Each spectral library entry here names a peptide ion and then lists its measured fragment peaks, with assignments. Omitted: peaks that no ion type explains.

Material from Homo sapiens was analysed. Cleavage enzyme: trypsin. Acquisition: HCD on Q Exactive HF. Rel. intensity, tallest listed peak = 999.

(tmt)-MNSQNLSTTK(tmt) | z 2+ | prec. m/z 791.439
230.170 999 tag ion | 333.215 137 a1+ | 361.211 181 b1+ | 376.276 209 y1+ | 447.258 44 a2+ | 475.254 162 b2+
477.324 147 y2+ | 534.291 61 a3+ | 544.275 40 b3-H2O+ | 562.286 115 b3+ | 578.371 110 y3+ | 662.350 74 a4+
665.404 202 y4+ | 690.344 115 b4+ | 776.393 69 a5+ | 778.488 71 y5+ | 804.387 233 b5+ | 892.530 84 y6+
917.471 71 b6+ | 918.476 74 b6+ M+1 | 1004.504 54 b7+ | 1089.609 35 y8-H2O+
Assignment confidence: high, 99%

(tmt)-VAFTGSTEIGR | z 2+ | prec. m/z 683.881
112.087 57 immonium R-NH3 | 120.081 51 immonium F | 158.092 166 y1-NH3+ | 175.119 308 y1+ | 215.114 91 y2-NH3+ | 230.170 999 tag ion
232.140 56 y2+ | 301.244 316 a1+ | 328.198 55 y3-NH3+ | 329.239 372 b1+ | 345.224 265 y3+ | 372.281 46 a2+
400.276 234 b2+ | 519.349 53 a3+ | 547.344 144 b3+ | 648.392 96 b4+ | 705.413 131 b5+ | 719.368 99 y7+
774.435 73 b6-H2O+ | 792.445 105 b6+ | 820.415 106 y8+ | 875.484 61 b7-H2O+ | 893.494 50 b7+ | 967.484 110 y9+
994.546 46 a8+ | 1004.525 50 b8-H2O+ | 1022.536 145 b8+ | 1038.521 314 y10+
Assignment confidence: high, 99%

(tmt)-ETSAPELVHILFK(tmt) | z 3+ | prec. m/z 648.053
110.072 999 immonium H | 120.081 195 immonium F | 169.097 60 internal-AP | 223.155 188 internal-HI-CO | 227.103 92 internal-PE | 230.170 510 tag ion
237.135 55 internal-VH | 251.150 80 internal-HI | 359.213 68 b1+ | 376.276 501 y1+ | 460.261 79 b2+ | 523.344 327 y2+
547.293 166 b3+ | 590.335 102 a4+ | 600.320 64 b4-H2O+ | 618.330 548 b4+ | 636.428 496 y3+ | 749.512 228 y4+
816.430 112 a6+ | 844.425 648 b6+ | 886.572 77 y5+ | 929.514 78 a7+ | 957.509 357 b7+ | 1056.578 202 b8+
Assignment confidence: high, 99%

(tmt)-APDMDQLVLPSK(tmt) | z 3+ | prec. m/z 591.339
213.087 31 internal-PD | 230.170 469 tag ion | 244.093 100 internal-DQ | 247.075 66 internal-DM | 273.212 81 a1+ | 280.684 143 y3++
301.207 245 b1+ | 376.276 392 y1+ | 459.154 63 internal-PDMD | 463.308 398 y2+ | 513.287 737 b3+ | 542.351 41 y3-H2O+
560.361 999 y3+ | 644.328 453 b4+ | 673.445 215 y4+ | 759.354 618 b5+ | 772.512 39 y5+ | 859.418 136 a6+
887.413 748 b6+ | 972.502 90 a7+ | 1000.497 156 b7+
Assignment confidence: high, 99%

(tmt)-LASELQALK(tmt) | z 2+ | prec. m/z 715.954
230.170 999 tag ion | 315.259 138 a1+ | 343.254 185 b1+ | 376.276 422 y1+ | 414.291 103 b2+ | 473.329 44 a3+
489.360 153 y2+ | 501.323 87 b3+ | 560.397 88 y3+ | 602.371 70 a4+ | 630.366 240 b4+ | 688.456 55 y4+
743.450 132 b5+ | 801.540 73 y5+ | 871.508 179 b6+ | 942.546 107 b7+ | 1055.629 44 b8+ | 1088.651 67 y8+
Assignment confidence: high, 99%

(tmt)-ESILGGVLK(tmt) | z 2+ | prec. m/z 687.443
173.128 50 internal-SI-CO | 201.123 59 internal-SI | 230.170 999 tag ion | 327.202 56 internal-LGGV | 331.218 278 a1+ | 359.213 458 b1+
376.276 597 y1+ | 489.360 343 y2+ | 531.334 216 a3+ | 541.318 74 b3-H2O+ | 559.329 553 b3+ | 588.429 100 y3+
645.449 469 y4+ | 701.438 73 a5+ | 729.434 357 b5+ | 786.455 467 b6+ | 815.555 254 y6+ | 857.528 81 a7+
885.524 221 b7+ | 1015.672 91 y8+
Assignment confidence: high, 98%